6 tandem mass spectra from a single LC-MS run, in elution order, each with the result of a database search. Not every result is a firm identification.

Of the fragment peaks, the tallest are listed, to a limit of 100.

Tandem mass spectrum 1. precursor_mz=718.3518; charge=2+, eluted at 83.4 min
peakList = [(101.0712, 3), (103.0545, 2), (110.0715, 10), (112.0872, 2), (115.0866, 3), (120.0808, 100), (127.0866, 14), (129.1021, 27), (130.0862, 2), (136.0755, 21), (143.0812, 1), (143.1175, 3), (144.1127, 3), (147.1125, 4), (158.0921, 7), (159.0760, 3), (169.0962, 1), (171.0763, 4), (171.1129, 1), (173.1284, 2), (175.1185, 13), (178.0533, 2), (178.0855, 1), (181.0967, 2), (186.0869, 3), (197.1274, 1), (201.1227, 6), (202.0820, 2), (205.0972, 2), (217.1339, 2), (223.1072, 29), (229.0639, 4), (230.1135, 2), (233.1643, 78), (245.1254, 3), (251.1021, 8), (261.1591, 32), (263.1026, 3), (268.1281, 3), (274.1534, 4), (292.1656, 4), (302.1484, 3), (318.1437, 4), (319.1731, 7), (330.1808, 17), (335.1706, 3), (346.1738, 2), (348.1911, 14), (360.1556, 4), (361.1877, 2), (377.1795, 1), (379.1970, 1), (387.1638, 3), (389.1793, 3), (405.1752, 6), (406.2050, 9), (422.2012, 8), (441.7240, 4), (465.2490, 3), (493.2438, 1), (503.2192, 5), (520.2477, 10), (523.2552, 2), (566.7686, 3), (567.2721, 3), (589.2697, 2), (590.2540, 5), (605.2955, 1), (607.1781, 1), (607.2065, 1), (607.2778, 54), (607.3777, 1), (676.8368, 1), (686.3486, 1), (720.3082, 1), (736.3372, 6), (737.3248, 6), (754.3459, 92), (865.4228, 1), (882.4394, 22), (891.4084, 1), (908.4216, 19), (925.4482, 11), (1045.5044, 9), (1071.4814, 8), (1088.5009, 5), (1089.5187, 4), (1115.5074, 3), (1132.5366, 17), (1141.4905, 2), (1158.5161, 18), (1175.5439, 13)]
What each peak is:
175.1185  y_1
319.1731  y_3
406.2050  y_4
520.2477  y_5
607.2778  y_6
754.3459  y_7
925.4482  y_8
1088.5009  y_9
1175.5439  y_10
261.1591  b_2
348.1911  b_3
158.0921  y_1-NH3
245.1254  y_2-NH3
302.1484  y_3-NH3
389.1793  y_4-NH3
503.2192  y_5-NH3
589.2697  y_6-H2O
590.2540  y_6-NH3
736.3372  y_7-H2O
737.3248  y_7-NH3
908.4216  y_8-NH3
1071.4814  y_9-NH3
1158.5161  y_10-NH3
330.1808  b_3-H2O
493.2438  b_4-H2O
233.1643  a_2
173.1284  int. LS-CO
201.1227  int. LS
202.0820  int. SN
223.1072  int. SY-CO
251.1021  int. SY
335.1706  int. YK[Carbamyl]
422.2012  int. SYK[Carbamyl]
112.0872  imm. R-NH3
120.0808  imm. F
136.0755  imm. Y
Top hit: FLSYK[Carbamyl]FSNSGSR
Match confidence: high, 90%
Error: -0.1 ppm
From protein: Phospholipase A2, membrane associated (PLA2G2A, P14555)
Precursor neutral mass: 1434.689 Da

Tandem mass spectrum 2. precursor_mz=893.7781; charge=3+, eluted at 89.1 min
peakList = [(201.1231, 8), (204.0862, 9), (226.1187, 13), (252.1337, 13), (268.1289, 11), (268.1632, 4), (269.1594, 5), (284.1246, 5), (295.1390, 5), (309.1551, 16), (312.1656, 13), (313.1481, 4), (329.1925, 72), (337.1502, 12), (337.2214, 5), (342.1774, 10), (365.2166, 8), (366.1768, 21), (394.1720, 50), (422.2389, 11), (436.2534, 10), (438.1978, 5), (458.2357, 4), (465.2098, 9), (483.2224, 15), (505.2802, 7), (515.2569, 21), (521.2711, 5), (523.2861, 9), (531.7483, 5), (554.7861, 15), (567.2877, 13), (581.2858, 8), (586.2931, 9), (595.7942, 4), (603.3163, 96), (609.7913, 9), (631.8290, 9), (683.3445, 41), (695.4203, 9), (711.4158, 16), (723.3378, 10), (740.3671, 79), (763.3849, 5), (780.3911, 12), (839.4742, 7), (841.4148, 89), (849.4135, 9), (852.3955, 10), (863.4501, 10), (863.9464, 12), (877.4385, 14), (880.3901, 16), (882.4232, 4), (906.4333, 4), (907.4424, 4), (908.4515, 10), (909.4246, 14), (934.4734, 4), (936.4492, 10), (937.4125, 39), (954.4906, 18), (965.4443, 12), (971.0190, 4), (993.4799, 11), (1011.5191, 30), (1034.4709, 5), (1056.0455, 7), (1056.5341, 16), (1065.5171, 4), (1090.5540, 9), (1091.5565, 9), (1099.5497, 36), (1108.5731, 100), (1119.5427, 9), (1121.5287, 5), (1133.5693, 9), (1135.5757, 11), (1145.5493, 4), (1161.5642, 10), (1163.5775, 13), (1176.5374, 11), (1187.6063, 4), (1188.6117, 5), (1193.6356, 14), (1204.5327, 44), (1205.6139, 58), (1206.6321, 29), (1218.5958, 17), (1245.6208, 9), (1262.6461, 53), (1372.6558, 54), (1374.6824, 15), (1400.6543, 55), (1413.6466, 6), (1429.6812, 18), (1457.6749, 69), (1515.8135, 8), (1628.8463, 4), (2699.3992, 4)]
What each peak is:
329.1925  y_3
458.2357  y_4
515.2569  y_5
586.2931  y_6
683.3445  y_7
342.1774  y_7^2
740.3671  y_8
841.4148  y_9
954.4906  y_10
1011.5191  y_11
1108.5731  y_12
554.7861  y_12^2
603.3163  y_13^2
1262.6461  y_14
631.8290  y_14^2
1628.8463  y_18
863.4501  y_19^2
1099.5497  y_24^2
1163.5775  y_26^2
312.1656  y_3-NH3
723.3378  y_8-NH3
1090.5540  y_12-H2O
1187.6063  y_13-H2O
1245.6208  y_14-NH3
337.1502  b_4-NH3
394.1720  b_5-NH3
465.2098  b_6-NH3
880.3901  b_10-NH3
937.4125  b_11-NH3
1034.4709  b_12-NH3
1204.5327  b_14-NH3
1400.6543  b_16-NH3
1457.6749  b_17-NH3
226.1187  int. GAP
252.1337  int. GPP
268.1289  int. GPP[Oxidation]
268.1632  int. PGL
284.1246  int. GEP
309.1551  int. GPPG
313.1481  int. PGAS
365.2166  int. PPGL
521.2711  int. PP[Oxidation]GPVG
523.2861  int. PPGLTG
863.9464  y_19^2 M+1
1091.5565  y_12-H2O M+1
1188.6117  y_13-H2O M+1
Top hit: QGAPGASGDRGPP[Oxidation]GPVGPPGLTGPAGEPGR
Match confidence: moderate, 70%
Also possible: something unlisted, very low, 30%
Precursor neutral mass: 2678.312 Da

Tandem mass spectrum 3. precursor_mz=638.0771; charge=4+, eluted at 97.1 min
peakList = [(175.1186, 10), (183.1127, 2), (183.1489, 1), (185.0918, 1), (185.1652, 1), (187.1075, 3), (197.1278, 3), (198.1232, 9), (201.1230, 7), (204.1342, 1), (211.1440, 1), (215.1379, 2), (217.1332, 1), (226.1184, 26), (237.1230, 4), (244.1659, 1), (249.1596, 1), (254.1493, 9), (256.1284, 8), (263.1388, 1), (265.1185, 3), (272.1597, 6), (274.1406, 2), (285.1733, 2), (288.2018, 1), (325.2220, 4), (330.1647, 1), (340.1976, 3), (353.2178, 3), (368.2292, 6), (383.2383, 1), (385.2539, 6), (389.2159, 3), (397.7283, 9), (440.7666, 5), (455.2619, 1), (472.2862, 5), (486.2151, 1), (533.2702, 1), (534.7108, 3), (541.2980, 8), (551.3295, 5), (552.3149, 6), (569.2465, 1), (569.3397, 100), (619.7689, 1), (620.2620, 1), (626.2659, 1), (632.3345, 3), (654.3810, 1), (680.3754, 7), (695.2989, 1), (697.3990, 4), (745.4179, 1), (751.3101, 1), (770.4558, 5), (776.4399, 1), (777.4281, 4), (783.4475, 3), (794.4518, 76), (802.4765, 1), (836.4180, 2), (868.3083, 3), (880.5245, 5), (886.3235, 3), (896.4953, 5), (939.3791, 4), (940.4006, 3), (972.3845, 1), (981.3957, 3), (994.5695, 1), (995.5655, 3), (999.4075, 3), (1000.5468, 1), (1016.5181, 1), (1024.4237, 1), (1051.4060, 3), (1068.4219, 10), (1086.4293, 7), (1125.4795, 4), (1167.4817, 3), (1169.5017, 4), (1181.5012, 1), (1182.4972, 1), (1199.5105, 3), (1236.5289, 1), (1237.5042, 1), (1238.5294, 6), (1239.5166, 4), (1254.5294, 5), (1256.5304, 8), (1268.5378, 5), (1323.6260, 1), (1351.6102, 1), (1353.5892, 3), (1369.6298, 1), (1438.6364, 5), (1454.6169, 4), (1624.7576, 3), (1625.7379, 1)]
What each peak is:
175.1186  y_1
288.2018  y_2
385.2539  y_3
472.2862  y_4
569.3397  y_5
285.1733  y_5^2
697.3990  y_6
794.4518  y_7
397.7283  y_7^2
994.5695  y_9
272.1597  b_3
1169.5017  b_11
1256.5304  b_12
1369.6298  b_13
368.2292  y_3-NH3
455.2619  y_4-NH3
551.3295  y_5-H2O
552.3149  y_5-NH3
680.3754  y_6-NH3
340.1976  y_6-H2O^2
776.4399  y_7-H2O
777.4281  y_7-NH3
389.2159  y_7-NH3^2
254.1493  b_3-H2O
353.2178  b_4-H2O
1238.5294  b_12-H2O
1239.5166  b_12-NH3
619.7689  b_12-H2O^2
620.2620  b_12-NH3^2
1351.6102  b_13-H2O
1438.6364  b_14-H2O
1624.7576  b_16-H2O
1625.7379  b_16-NH3
244.1659  a_3
183.1127  int. VT-H2O
183.1489  int. IP-CO
185.0918  int. PS
187.1075  int. SV
198.1232  int. PQ-CO
201.1230  int. VT
211.1440  int. IP
226.1184  int. PQ
256.1284  int. SVS-H2O
274.1406  int. SVS
330.1647  int. TVE
Top hit: AVTVETSDHDNSLSVSIPQPSPLR
Match confidence: very high, 99%
Error: +0.9 ppm
From protein: Aggrecan core protein (ACAN, P16112)
Precursor neutral mass: 2548.279 Da
Specificity: one end was not made by the enzyme

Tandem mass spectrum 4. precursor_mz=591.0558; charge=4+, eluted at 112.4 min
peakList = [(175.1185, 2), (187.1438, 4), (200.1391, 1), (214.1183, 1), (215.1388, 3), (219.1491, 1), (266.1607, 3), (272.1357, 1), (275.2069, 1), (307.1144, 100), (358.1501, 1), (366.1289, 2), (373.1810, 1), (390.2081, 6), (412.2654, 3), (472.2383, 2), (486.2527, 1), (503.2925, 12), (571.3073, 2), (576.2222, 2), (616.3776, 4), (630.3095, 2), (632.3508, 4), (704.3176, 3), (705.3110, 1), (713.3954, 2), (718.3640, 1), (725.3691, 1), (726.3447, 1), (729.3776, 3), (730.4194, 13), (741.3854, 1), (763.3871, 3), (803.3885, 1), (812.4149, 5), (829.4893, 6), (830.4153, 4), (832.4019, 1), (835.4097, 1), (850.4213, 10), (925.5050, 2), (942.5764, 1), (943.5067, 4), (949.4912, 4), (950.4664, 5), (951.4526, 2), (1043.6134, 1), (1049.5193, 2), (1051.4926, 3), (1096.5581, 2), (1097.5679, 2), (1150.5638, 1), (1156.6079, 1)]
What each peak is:
275.2069  y_2
412.2654  y_3
632.3508  y_5
763.3871  y_6
850.4213  y_7
949.4912  y_8
1096.5581  y_9
215.1388  b_2
832.4019  y_7-H2O
187.1438  a_2
1097.5679  y_9 M+1
Top hit: LTSDYLKEVDVFVSMGYHKK isolated at M+2
Match confidence: high, 90%
From protein: Hyaluronan and proteoglycan link protein 1 (HAPLN1, P10915)
Precursor neutral mass: 2360.194 Da (M+2 peak)

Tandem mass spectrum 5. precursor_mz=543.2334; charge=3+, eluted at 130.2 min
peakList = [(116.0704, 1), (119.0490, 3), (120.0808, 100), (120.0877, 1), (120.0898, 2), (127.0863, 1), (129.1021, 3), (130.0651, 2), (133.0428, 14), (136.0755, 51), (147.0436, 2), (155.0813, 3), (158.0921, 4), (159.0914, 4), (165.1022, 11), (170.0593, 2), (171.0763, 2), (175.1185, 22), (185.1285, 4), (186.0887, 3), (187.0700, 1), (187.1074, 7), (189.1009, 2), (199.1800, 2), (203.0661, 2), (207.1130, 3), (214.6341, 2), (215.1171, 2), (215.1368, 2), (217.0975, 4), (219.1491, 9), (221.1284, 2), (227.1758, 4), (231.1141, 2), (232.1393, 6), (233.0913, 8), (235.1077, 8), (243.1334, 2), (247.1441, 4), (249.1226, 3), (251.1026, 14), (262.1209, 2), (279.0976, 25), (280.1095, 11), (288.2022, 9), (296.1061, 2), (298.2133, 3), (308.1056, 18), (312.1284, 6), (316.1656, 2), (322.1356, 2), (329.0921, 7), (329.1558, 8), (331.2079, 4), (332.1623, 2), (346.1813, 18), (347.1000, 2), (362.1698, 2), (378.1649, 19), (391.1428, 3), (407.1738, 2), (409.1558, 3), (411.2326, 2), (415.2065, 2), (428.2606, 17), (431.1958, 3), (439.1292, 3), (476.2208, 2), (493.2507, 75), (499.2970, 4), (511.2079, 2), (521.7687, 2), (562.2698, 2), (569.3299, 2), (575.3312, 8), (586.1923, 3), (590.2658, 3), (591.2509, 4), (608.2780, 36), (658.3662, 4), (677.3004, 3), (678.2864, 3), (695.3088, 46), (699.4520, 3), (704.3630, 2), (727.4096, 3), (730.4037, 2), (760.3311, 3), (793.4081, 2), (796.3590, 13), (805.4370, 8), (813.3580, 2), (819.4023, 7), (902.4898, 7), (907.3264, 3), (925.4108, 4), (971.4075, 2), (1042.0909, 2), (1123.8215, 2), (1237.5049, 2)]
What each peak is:
175.1185  y_1
232.1393  y_2
346.1813  y_3
493.2507  y_4
608.2780  y_5
695.3088  y_6
796.3590  y_7
279.0976  b_2
378.1649  b_3
158.0921  y_1-NH3
329.1558  y_3-NH3
476.2208  y_4-NH3
591.2509  y_5-NH3
677.3004  y_6-H2O
678.2864  y_6-NH3
925.4108  y_8-H2O
251.1026  a_2
203.0661  int. SN[Deamidated]
219.1491  int. VF-CO
221.1284  int. FT-CO
231.1141  int. FT-H2O
247.1441  int. VF
249.1226  int. FT
280.1095  int. FC[Carbamidomethyl]-CO
308.1056  int. FC[Carbamidomethyl]
362.1698  int. DVF
391.1428  int. C[Carbamidomethyl]FT-H2O
407.1738  int. VFC[Carbamidomethyl]
409.1558  int. C[Carbamidomethyl]FT
120.0808  imm. F
133.0428  imm. C(cam)
136.0755  imm. Y
Top hit: YDVFC[Carbamidomethyl]FTSN[Deamidated]FNGR
Match confidence: very high, 99%
Error: +0.7 ppm
From protein: Hyaluronan and proteoglycan link protein 1 (HAPLN1, P10915)
Precursor neutral mass: 1626.678 Da

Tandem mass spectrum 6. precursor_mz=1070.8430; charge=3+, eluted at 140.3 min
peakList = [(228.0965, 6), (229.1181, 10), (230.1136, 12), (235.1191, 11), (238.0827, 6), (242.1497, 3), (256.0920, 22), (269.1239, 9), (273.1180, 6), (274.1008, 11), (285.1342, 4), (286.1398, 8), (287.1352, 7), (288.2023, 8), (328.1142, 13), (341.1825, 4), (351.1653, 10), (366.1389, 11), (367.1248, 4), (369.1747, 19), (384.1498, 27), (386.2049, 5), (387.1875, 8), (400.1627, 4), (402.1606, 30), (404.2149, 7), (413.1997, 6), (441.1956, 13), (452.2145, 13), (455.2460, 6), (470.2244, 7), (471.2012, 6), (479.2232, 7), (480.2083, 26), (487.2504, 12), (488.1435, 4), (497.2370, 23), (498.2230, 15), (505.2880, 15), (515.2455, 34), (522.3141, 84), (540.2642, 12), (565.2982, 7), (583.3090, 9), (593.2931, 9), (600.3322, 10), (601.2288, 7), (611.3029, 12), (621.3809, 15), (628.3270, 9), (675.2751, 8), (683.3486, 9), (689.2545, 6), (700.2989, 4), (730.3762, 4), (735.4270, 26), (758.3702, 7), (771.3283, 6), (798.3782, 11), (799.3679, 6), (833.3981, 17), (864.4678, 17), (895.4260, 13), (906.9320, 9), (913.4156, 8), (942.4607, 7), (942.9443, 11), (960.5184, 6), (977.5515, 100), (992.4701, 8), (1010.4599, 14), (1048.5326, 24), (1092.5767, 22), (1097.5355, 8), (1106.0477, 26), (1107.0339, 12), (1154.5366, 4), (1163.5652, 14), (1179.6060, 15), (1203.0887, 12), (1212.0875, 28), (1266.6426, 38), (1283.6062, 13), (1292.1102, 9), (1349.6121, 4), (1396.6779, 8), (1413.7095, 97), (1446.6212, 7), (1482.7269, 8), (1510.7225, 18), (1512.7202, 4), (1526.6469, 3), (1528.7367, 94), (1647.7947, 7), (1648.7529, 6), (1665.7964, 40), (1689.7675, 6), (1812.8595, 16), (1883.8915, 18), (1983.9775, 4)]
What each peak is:
288.2023  y_2
522.3141  y_4
621.3809  y_5
735.4270  y_6
864.4678  y_7
977.5515  y_8
1092.5767  y_9
1179.6060  y_10
1266.6426  y_11
1413.7095  y_12
1528.7367  y_13
1665.7964  y_14
833.3981  y_14^2
1812.8595  y_15
906.9320  y_15^2
1883.8915  y_16
942.4607  y_16^2
1048.5326  y_18^2
1106.0477  y_19^2
229.1181  b_2
286.1398  b_3
387.1875  b_4
515.2455  b_5
628.3270  b_6
505.2880  y_4-NH3
960.5184  y_8-NH3
1396.6779  y_12-NH3
1510.7225  y_13-H2O
1647.7947  y_14-H2O
1097.5355  y_19-NH3^2
1203.0887  y_21-NH3^2
369.1747  b_4-H2O
497.2370  b_5-H2O
498.2230  b_5-NH3
611.3029  b_6-NH3
771.3283  b_7-NH3
487.2504  a_5
600.3322  a_6
230.1136  int. TQ
235.1191  int. PH
242.1497  int. QI
256.0920  int. N[Deamidated]GT-H2O
269.1239  int. GTQ-H2O
274.1008  int. N[Deamidated]GT
285.1342  int. FH
287.1352  int. GTQ
400.1627  int. FHD
402.1606  int. N[Deamidated]GTQ
471.2012  int. AFHD
Top hit: IN[Deamidated]GTQIC[Carbamidomethyl]PNDLVAFHDFSSDLENVPHLR isolated at M+1
Match confidence: high, 90%
From protein: Prolargin (PRELP, P51888)
Precursor neutral mass: 3209.507 Da (M+1 peak)

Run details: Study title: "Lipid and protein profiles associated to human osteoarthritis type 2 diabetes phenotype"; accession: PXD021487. Organism of origin: Homo sapiens. Human articular cartilage from osteoarthritis patients with or without type 2 diabetes was profiled to find protein (and lipid) differences linked to the metabolic osteoarthritis/diabetes phenotype. The proteomic part uses label-free shotgun LC-MS/MS of cartilage digests. Conditions of this sample: material: cartilage tissue; clinical group: osteoarthritis; extract: tryptic peptide digest. Digestion of the proteins employed trypsin. Spectra from Q Exactive, fragmentation method HCD.